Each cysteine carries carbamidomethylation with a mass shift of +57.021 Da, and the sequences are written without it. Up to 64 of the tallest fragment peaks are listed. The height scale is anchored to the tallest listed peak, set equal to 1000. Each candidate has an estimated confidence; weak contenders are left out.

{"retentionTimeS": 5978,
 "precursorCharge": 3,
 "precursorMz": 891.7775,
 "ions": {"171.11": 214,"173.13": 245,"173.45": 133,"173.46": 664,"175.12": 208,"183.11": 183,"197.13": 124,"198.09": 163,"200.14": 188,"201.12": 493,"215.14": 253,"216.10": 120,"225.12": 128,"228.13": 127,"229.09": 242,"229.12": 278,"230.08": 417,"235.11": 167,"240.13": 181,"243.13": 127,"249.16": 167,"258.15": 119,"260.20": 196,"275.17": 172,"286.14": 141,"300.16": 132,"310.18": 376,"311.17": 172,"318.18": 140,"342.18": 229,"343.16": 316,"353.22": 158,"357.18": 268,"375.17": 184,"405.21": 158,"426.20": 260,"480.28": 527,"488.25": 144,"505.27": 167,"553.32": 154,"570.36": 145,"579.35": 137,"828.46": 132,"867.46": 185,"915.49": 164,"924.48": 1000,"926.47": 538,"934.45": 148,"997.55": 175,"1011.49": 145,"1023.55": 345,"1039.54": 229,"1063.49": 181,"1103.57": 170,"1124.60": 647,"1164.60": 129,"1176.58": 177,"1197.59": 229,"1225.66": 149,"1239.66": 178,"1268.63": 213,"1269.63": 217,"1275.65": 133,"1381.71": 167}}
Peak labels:
171.11	b2
240.13	int. TVG-H2O
258.15	int. TVG
310.18	y2
318.18	b3
342.18	int. AGNV
343.16	int. NVE
405.21	b4
480.28	y4
579.35	y5
867.46	y8
924.48	y9
934.45	b10
1023.55	y10
1063.49	b11
1124.60	y11
Interpretation: GIFSMGAGNVETTGNITVGSNSVGIYK 0.90
Modifications: none
Calculated mass: 2672.3116 Da
Precursor error: -0.3 ppm
Share of listed intensity explained: 33%
Bond coverage: 12 of 26
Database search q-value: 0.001
Source protein: Outer membrane autotransporter barrel domain protein (HMPREF0397_1639, D5REK4)
Position in protein: 2570-2596
Species: Fusobacterium nucleatum
Order not shown by the fragments: G1-I2, M5-V10, T12-I16, S20-S22, G24-I25, Y26-K27

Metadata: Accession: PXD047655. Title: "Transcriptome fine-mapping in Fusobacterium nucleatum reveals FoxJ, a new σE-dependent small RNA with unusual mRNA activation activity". organism=Fusobacterium nucleatum subsp. nucleatum ATCC 23726. Recorded for this sample: strain: ATCC 23726; material: cells; genome: NZ_CP028109.1. The protease here was trypsin. The instrument in this experiment was Orbitrap Fusion; ions were fragmented by HCD.